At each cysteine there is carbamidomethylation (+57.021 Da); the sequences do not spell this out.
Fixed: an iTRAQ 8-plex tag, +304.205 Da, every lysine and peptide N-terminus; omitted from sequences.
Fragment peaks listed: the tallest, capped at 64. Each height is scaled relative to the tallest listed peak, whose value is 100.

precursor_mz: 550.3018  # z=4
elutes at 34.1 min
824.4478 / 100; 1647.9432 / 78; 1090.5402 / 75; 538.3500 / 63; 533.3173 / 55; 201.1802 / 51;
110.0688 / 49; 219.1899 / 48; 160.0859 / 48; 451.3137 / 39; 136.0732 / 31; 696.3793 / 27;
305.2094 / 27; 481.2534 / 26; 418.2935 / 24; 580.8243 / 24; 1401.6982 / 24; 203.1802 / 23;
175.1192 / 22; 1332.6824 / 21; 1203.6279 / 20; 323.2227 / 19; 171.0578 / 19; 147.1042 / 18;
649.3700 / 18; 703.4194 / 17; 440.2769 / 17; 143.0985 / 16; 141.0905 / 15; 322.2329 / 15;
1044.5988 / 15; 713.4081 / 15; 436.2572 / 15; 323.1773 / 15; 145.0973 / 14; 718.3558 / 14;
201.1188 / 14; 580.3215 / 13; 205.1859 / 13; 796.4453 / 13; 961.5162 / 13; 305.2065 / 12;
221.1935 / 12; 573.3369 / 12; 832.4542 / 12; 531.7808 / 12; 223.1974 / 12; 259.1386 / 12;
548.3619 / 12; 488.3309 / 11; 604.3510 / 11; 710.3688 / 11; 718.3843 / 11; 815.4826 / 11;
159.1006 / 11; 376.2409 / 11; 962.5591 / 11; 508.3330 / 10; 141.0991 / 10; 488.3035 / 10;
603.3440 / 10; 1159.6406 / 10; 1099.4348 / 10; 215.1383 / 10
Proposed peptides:
* LDYQHEIESLQSK (confidence 0.99)
Elemental formula: C83[13C]14H156N24[15N]2O31
Theoretical neutral mass: 2197.1840 Da
Precursor error: -2.7 ppm
Backbone bonds with an ion: 11 of 12
From protein: CAP-Gly domain-containing linker protein 1 (Clip1, Q922J3)
Ion assignments: 451.3137 y1+, 538.3500 y2+, 418.2935 b1+, 533.3173 b2+, 696.3793 b3+, 824.4478 b4+, 961.5162 b5+, 481.2534 b5++, 1090.5402 b6+, 1203.6279 b7+, 1332.6824 b8+, 710.3688 b9++, 649.3700 y3-NH3+, 1401.6982 b9-H2O+, 796.4453 a4+, 110.0688 immonium H, 136.0732 immonium Y, 305.2094 tag ion

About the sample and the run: The sample was sourced from Mus musculus. An isogenic pair of normal and Ras-transformed NIH-3T3 mouse fibroblasts was used to test how three chemically different Hsp90 inhibitors (geldanamycin, PU-H71, pochoxime A) change the proteome, and whether transformed cells are more sensitive. Cells were treated at IC25 doses or with DMSO for 24 h, and the eight conditions were multiplexed with iTRAQ 8-plex in three biological experiments, each fractionated before LC-MS/MS. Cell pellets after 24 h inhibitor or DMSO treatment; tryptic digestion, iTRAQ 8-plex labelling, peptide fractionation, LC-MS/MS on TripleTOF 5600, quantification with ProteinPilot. Sample conditions: material: cultured fibroblast cells; time: 24 h treatment; medium: DMEM with 10% fetal bovine serum; mixed in run: normal NIH-3T3 and Ras-transformed NIH-3T3 cells treated with vehicle (DMSO), geldanamycin, PU-H71 or pochoxime A. Cleaved with trypsin. MS used: TripleTOF 5600.